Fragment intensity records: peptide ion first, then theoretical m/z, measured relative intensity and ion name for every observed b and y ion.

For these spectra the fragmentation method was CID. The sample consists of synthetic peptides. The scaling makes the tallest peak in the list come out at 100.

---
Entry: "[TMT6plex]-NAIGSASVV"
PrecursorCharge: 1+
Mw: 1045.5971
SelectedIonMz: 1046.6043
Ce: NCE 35
moz: [344.2131, 415.2502, 528.3343, 585.3558, 672.3878, 743.4249, 830.4570, 929.5254]
height: [13, 31, 49, 23, 39, 64, 100, 93]
assignment: ["b1", "b2", "b3", "b4", "b5", "b6", "b7", "b8"]

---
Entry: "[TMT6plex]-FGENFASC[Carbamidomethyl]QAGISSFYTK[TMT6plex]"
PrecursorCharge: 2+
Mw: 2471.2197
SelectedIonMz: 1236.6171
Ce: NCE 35
moz: [376.2757, 377.2386, 434.2601, 477.3234, 563.3027, 640.3867, 677.3456, 787.4551, 824.4140, 874.4872, 895.4511, 955.4694, 961.5192, 982.4832, 1074.6033, 1131.6248, 1142.5138, 1202.6619, 1270.5724, 1330.7205, 1341.6095, 1398.6310, 1490.7511, 1511.7151, 1577.7831, 1598.7471, 1648.8202, 1685.7791, 1795.8887, 1832.8475, 1909.9315, 1995.9109]
height: [12, 6, 6, 24, 25, 34, 37, 21, 46, 32, 53, 2, 100, 28, 16, 78, 17, 46, 42, 17, 45, 38, 26, 54, 46, 17, 28, 7, 11, 10, 14, 10]
assignment: ["y1", "b1", "b2", "y2", "b3", "y3", "b4", "y4", "b5", "y5", "b6", "y15^2", "y6", "b7", "y7", "y8", "b8", "y9", "b9", "y10", "b10", "b11", "y11", "b12", "y12", "b13", "y13", "b14", "y14", "b15", "y15", "b16"]

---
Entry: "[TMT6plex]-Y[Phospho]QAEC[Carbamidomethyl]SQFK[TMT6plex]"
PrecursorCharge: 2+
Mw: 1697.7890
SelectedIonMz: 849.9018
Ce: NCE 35
moz: [376.2757, 473.1999, 523.3442, 601.2584, 651.4027, 672.2955, 738.4348, 801.3381, 898.4654, 961.3688, 1027.5081, 1098.5452, 1176.4594, 1226.6036, 1323.5278]
height: [7, 3, 6, 3, 3, 4, 5, 100, 8, 3, 4, 4, 3, 3, 5]
assignment: ["y1", "b1", "y2", "b2", "y3", "b3", "y4", "b4", "y5", "b5", "y6", "y7", "b7", "y8", "b8"]

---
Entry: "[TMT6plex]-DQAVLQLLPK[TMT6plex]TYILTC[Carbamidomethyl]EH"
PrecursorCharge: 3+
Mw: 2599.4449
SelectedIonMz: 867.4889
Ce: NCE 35
moz: [273.6025, 285.1194, 330.1445, 345.1971, 386.6866, 445.1500, 473.2557, 544.2928, 546.1977, 643.3613, 659.2817, 697.3710, 745.8974, 756.4453, 772.3658, 782.9950, 802.4394, 833.5188, 884.5039, 915.0505, 923.0107, 935.4291, 971.5925, 979.5527, 997.5880, 1028.1345, 1029.0869, 1036.4768, 1064.6055, 1078.6584, 1110.6720, 1158.6737, 1223.1951, 1393.7347, 1490.7875, 1603.8716]
height: [2, 3, 1, 8, 2, 13, 10, 22, 20, 59, 22, 2, 70, 28, 17, 37, 24, 30, 48, 64, 8, 9, 100, 14, 45, 91, 30, 14, 7, 39, 57, 14, 73, 2, 36, 4]
assignment: ["y4^2", "y2", "y5^2", "b1", "y6^2", "y3", "b2", "b3", "y4", "b4", "y5", "y9^2", "y10^2", "b5", "y6", "b10^2", "y11^2", "b11^2", "b6", "b12^2", "y13^2", "y7", "b13^2", "y14^2", "b7", "b14^2", "y15^2", "y8", "y16^2", "b15^2", "b8", "b16^2", "b17^2", "y9", "y10", "y11"]

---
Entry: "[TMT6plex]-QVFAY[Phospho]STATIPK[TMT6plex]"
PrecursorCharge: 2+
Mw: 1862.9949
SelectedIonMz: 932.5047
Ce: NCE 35
moz: [358.2288, 376.2757, 430.2762, 457.2972, 473.3285, 473.7922, 586.4125, 604.3656, 675.4027, 687.4603, 758.4974, 859.5450, 918.4324, 946.5771, 1005.4644, 1106.5121, 1177.5492, 1189.6067, 1260.6438, 1278.5969, 1391.6809, 1407.7123, 1506.7806]
height: [12, 9, 1, 13, 100, 25, 9, 10, 7, 9, 6, 4, 5, 4, 2, 2, 8, 3, 22, 2, 7, 8, 3]
assignment: ["b1", "y1", "y6^2", "b2", "y2", "y7^2", "y3", "b3", "b4", "y4", "y5", "y6", "b5", "y7", "b6", "b7", "b8", "y8", "y9", "b9", "b10", "y10", "y11"]

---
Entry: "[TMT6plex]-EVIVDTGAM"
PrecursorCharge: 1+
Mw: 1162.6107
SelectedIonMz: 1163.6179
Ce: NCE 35
moz: [359.2128, 458.2812, 571.3653, 670.4337, 785.4606, 886.5083, 943.5298, 1014.5669]
height: [8, 21, 34, 33, 100, 25, 28, 68]
assignment: ["b1", "b2", "b3", "b4", "b5", "b6", "b7", "b8"]

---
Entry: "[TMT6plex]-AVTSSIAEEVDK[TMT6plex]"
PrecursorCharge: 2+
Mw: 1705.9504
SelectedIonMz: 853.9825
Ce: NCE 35
moz: [301.2073, 376.2757, 400.2757, 491.3027, 501.3234, 560.3084, 588.3555, 590.3711, 675.3875, 719.4137, 788.4716, 859.5087, 919.4934, 988.5513, 1032.5775, 1117.5939, 1119.6095, 1206.6415, 1216.6622, 1307.6892, 1331.6892, 1406.7576]
height: [26, 100, 27, 19, 18, 3, 16, 28, 30, 23, 28, 10, 40, 19, 11, 18, 26, 11, 7, 13, 20, 4]
assignment: ["b1", "y1", "b2", "y2", "b3", "y8^2", "b4", "y3", "b5", "y4", "b6", "b7", "y6", "b8", "y7", "b9", "y8", "y9", "b10", "y10", "b11", "y11"]

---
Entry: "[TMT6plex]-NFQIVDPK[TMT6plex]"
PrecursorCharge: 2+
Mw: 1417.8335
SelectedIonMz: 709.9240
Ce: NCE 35
moz: [344.2131, 376.2757, 473.3285, 491.2816, 588.3555, 619.3401, 687.4238, 732.4242, 800.5079, 831.4926, 928.5665, 946.5195, 1075.6349]
height: [3, 5, 100, 3, 2, 9, 3, 7, 2, 6, 2, 91, 1]
assignment: ["b1", "y1", "y2", "b2", "y3", "b3", "y4", "b4", "y5", "b5", "y6", "b6", "y7"]

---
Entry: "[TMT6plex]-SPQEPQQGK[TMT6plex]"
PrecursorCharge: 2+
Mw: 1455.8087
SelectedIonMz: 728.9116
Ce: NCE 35
moz: [317.2022, 376.2757, 393.7372, 414.2550, 433.2972, 458.2585, 522.2878, 542.3136, 561.3558, 570.8141, 671.3562, 689.4144, 786.4671, 896.4675, 915.5097, 1024.5261, 1081.5476, 1140.6211]
height: [31, 4, 4, 1, 22, 1, 3, 9, 14, 19, 62, 3, 100, 4, 16, 10, 7, 72]
assignment: ["b1", "y1", "y5^2", "b2", "y2", "y6^2", "y7^2", "b3", "y3", "y8^2", "b4", "y4", "y5", "b6", "y6", "b7", "b8", "y8"]

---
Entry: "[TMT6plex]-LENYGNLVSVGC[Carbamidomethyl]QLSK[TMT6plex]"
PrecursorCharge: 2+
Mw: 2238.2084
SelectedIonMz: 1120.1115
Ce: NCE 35
moz: [343.2543, 376.2757, 463.3078, 472.2969, 576.3918, 586.3398, 704.4504, 749.4031, 806.4246, 864.4811, 920.4675, 921.5025, 1020.5709, 1033.5516, 1107.6029, 1132.6200, 1206.6714, 1219.6520, 1318.7205, 1319.7555, 1375.7419, 1433.7983, 1490.8198, 1535.7726, 1653.8832, 1663.8312, 1767.9260, 1776.9152, 1863.9473, 1896.9686]
height: [4, 7, 15, 13, 9, 16, 7, 16, 9, 9, 42, 100, 23, 52, 33, 54, 32, 21, 12, 22, 6, 7, 22, 4, 8, 5, 10, 6, 5, 5]
assignment: ["b1", "y1", "y2", "b2", "y3", "b3", "y4", "b4", "b5", "y5", "b6", "y6", "y7", "b7", "y8", "b8", "y9", "b9", "b10", "y10", "b11", "y11", "y12", "b12", "y13", "b13", "y14", "b14", "b15", "y15"]

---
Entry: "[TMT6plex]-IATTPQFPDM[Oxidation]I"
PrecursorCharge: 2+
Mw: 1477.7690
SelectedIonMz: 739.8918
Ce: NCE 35
moz: [279.1373, 343.2543, 414.2914, 491.2170, 515.3391, 616.3867, 638.2854, 841.4981, 863.3968, 964.4445, 988.5665, 1065.4921, 1136.5293, 1200.6462]
height: [2, 2, 2, 75, 4, 35, 27, 29, 31, 4, 100, 2, 2, 1]
assignment: ["y2", "b1", "b2", "y4", "b3", "b4", "y5", "b6", "y7", "y8", "b7", "y9", "y10", "b9"]

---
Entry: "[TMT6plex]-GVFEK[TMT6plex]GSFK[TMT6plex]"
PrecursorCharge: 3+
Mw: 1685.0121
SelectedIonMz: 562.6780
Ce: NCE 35
moz: [287.1917, 376.2757, 386.2601, 510.3181, 512.8314, 523.3442, 533.3285, 538.8289, 577.3527, 582.3448, 610.3762, 650.8869, 655.8791, 662.3711, 667.3976, 700.4211, 1019.6290, 1024.6555, 1153.6981, 1163.6825, 1300.7666]
height: [14, 19, 24, 48, 82, 18, 15, 20, 18, 20, 15, 100, 24, 49, 33, 13, 2, 2, 3, 1, 5]
assignment: ["b1", "y1", "b2", "b5^2", "y5^2", "y2", "b3", "b6^2", "y6^2", "b7^2", "y3", "y7^2", "b8^2", "b4", "y4", "y8^2", "b5", "y5", "y6", "b7", "y7"]

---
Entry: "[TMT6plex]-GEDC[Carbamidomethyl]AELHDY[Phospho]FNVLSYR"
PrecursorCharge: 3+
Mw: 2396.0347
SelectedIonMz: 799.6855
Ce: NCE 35
moz: [319.1870, 338.1823, 376.2085, 416.2343, 425.2143, 531.2612, 538.2984, 571.2575, 628.7710, 637.3668, 691.2919, 697.3005, 750.2892, 751.4097, 753.8425, 762.3290, 818.3638, 823.8234, 853.8823, 880.8449, 891.3716, 898.4781, 930.3791, 933.8976, 986.9211, 991.4111, 1004.4556, 1030.4371, 1055.9325, 1111.9688, 1141.5145, 1256.5415, 1393.5936, 1506.6777]
height: [1, 6, 19, 6, 17, 40, 26, 22, 30, 14, 11, 100, 51, 26, 34, 35, 3, 12, 10, 41, 89, 21, 44, 21, 30, 6, 67, 4, 4, 3, 30, 52, 11, 2]
assignment: ["y5^2", "y2", "y6^2", "b2", "y3", "b3", "y4", "y8^2", "y9^2", "y5", "b4", "y10^2", "b10^2", "y6", "y11^2", "b5", "y12^2", "b11^2", "y13^2", "b12^2", "b6", "y7", "b13^2", "y14^2", "b14^2", "y15^2", "b7", "b15^2", "y16^2", "b16^2", "b8", "b9", "y10", "y11"]